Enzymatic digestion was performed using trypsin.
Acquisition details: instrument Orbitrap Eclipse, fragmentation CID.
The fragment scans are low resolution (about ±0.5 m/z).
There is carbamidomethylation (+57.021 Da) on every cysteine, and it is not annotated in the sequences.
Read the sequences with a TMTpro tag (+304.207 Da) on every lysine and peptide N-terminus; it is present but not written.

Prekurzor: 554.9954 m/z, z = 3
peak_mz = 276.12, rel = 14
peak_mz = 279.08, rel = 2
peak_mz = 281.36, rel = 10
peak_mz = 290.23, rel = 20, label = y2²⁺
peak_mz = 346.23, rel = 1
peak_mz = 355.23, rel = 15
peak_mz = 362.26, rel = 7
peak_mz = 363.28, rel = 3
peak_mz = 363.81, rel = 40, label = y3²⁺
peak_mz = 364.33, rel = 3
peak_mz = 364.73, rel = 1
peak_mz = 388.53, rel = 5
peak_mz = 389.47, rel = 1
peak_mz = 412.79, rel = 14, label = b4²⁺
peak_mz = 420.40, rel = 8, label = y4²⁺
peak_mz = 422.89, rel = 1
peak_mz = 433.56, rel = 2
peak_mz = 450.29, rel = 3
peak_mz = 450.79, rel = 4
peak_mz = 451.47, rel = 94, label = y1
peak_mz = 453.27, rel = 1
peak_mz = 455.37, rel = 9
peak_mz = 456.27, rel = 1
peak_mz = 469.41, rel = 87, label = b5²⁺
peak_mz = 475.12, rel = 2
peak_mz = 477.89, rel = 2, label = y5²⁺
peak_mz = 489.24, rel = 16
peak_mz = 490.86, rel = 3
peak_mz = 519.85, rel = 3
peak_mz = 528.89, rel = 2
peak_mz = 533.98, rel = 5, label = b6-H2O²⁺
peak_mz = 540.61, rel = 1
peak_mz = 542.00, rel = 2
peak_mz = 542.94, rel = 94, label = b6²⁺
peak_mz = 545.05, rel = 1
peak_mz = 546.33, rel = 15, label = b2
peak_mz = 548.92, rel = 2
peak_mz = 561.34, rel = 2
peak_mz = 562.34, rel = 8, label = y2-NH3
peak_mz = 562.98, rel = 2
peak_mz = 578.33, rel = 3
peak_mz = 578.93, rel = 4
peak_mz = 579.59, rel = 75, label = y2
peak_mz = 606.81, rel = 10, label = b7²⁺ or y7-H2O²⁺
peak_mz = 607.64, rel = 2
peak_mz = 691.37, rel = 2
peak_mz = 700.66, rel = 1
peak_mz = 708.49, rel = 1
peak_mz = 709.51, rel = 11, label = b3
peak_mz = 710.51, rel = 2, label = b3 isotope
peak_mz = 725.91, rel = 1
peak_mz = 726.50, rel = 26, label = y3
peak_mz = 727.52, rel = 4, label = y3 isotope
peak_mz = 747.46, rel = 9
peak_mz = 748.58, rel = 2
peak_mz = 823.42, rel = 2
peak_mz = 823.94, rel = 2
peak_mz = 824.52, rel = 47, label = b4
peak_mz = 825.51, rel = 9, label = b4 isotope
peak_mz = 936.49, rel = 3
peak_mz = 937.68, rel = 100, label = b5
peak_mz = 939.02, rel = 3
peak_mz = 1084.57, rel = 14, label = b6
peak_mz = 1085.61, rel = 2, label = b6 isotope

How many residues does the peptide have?
The peptide is 8 residues long.

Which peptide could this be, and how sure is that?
{"QIYDIFQK": "99%"}

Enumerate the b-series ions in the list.
b2, b3, b4, b5 and b6.